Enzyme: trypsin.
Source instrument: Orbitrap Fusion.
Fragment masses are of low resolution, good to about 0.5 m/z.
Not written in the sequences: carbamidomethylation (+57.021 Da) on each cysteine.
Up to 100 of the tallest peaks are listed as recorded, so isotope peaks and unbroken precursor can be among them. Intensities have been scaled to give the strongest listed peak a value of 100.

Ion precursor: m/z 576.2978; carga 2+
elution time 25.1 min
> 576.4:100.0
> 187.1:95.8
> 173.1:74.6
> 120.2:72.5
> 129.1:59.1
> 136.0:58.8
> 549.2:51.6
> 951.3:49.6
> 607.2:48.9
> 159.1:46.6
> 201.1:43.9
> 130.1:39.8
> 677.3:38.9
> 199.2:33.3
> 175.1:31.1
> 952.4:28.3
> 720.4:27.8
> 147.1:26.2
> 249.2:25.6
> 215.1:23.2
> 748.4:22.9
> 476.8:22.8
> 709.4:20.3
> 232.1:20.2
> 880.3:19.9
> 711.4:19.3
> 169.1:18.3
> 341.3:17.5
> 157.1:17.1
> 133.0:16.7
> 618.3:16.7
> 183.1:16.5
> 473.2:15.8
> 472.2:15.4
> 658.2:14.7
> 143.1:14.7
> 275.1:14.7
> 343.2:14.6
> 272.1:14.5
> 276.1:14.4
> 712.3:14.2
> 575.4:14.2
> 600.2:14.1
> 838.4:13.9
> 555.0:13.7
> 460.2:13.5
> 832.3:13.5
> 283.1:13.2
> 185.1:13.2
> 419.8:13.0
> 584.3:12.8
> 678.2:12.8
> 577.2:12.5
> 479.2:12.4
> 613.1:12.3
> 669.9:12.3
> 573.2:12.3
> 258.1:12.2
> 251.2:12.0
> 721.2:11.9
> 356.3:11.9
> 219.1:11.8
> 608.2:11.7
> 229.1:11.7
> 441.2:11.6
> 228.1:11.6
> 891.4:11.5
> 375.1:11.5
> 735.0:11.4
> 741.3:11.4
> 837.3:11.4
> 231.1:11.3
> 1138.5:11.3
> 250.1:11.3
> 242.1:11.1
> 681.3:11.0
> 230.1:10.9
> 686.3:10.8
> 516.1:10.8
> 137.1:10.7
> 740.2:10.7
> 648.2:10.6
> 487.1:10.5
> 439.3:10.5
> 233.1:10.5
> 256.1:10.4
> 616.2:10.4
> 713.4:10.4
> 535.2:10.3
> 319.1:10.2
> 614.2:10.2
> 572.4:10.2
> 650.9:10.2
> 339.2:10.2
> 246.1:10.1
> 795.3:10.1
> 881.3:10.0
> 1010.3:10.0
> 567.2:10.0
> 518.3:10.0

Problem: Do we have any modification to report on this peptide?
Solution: No modifications to list.

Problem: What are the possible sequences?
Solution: SIACIFAVDR
Conf.: 0.98

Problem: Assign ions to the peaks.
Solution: 173.1 [a2]; 120.2 [F immonium]; 951.3 [y8]; 607.2 [y5]; 201.1 [b2]; 175.1 [y1]; 952.4 [y8 M+1]; 720.4 [y6]; 880.3 [y7]; 157.1 [y1-H2O]; 183.1 [b2-H2O]; 272.1 [b3]; 460.2 [y4]; 721.2 [y6 M+1]; 608.2 [y5 M+1]; 881.3 [y7 M+1]; 567.2 [precursor-H2O++]

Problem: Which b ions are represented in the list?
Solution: b2 and b3.